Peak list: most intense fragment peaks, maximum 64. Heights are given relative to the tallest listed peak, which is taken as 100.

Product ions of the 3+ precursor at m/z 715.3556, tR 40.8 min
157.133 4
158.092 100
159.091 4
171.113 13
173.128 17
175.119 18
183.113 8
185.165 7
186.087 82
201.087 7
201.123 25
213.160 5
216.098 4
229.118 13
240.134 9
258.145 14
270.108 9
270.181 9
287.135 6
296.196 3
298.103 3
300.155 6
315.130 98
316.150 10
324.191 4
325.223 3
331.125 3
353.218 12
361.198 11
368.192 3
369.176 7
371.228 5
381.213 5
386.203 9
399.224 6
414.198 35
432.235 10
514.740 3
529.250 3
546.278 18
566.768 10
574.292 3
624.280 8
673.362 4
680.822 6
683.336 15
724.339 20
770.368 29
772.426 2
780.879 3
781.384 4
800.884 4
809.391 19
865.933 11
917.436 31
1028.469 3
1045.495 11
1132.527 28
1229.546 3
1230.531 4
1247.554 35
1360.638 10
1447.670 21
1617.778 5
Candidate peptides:
1. [Carbamidomethyl]-GAEVIGISIDSQFSHNAWR (75%)
Explained peaks: 175.119 (y(1)), 361.198 (y(2)), 432.235 (y(3)), 546.278 (y(4)), 683.336 (y(5)), 770.368 (y(6)), 917.436 (y(7)), 1045.495 (y(8)), 1132.527 (y(9)), 566.768 (y(9)^2), 1247.554 (y(10)), 624.280 (y(10)^2), 1360.638 (y(11)), 680.822 (y(11)^2), 1447.670 (y(12)), 724.339 (y(12)^2), 780.879 (y(13)^2), 1617.778 (y(14)), 809.391 (y(14)^2), 865.933 (y(15)^2), 186.087 (b(2)), 315.130 (b(3)), 414.198 (b(4)), 529.250 (y(4)-NH3), 1028.469 (y(8)-NH3), 514.740 (y(8)-NH3^2), 1229.546 (y(10)-H2O), 1230.531 (y(10)-NH3), 800.884 (y(14)-NH3^2), 158.092 (a(2)), 287.135 (a(3)), 386.203 (a(4)), 171.113 (IG internal), 173.128 (IS-CO internal), 183.113 (IS-H2O internal), 185.165 (VI-CO internal), 201.087 (AE internal), 201.123 (IS internal), 213.160 (VI internal), 216.098 (SQ internal), 229.118 (EV internal), 240.134 (GIS-H2O internal), 258.145 (GIS internal), 270.181 (VIG internal), 300.155 (AEV internal), 316.150 (SID internal), 331.125 (DSQ internal), 371.228 (IGIS internal), 399.224 (EVIG internal), 159.091 (immonium W), 781.384 (y(13)^2 13C)

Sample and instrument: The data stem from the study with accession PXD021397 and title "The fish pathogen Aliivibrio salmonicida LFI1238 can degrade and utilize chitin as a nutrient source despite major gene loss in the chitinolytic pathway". This one is from Aliivibrio salmonicida LFI1238. Experimental condition: strain: LFI1238; medium: minimal medium with 1% beta-chitin as sole carbon source; time: mid-exponential phase. Digestion enzyme: trypsin. Fragmentation by HCD; spectra measured on Q Exactive.